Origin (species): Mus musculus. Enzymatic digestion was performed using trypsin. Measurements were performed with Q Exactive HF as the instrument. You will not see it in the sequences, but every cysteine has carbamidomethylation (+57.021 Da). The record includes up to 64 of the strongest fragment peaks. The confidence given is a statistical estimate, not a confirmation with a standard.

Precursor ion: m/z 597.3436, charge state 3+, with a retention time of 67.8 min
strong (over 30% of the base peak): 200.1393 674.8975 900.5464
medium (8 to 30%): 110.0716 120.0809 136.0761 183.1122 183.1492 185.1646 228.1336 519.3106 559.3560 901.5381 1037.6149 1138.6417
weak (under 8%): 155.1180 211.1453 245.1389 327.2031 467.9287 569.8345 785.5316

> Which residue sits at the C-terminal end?
R, that is, arginine.

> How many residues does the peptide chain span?
A total of 16 residues.

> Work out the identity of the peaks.
y(5) 559.36; y(7) +LI 785.53; y(8) +D 900.55; y(9) +H 1037.61; y(9)^2 519.31; y(10) +T 1138.64; y(10)^2 569.83; y(12)^2 +PI 674.90; b(2) +NL 228.13; b(3) +V 327.20; a(2) 200.14; int(PI-28) 183.15; int(PI) 211.15; imm. H 110.07

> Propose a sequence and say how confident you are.
  NLVDPITHDLIISLAR [99%]

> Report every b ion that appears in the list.
b2 and b3.

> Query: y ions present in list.
y5, y7, y8, y9, y10 and y12.

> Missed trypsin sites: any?
Count: 0.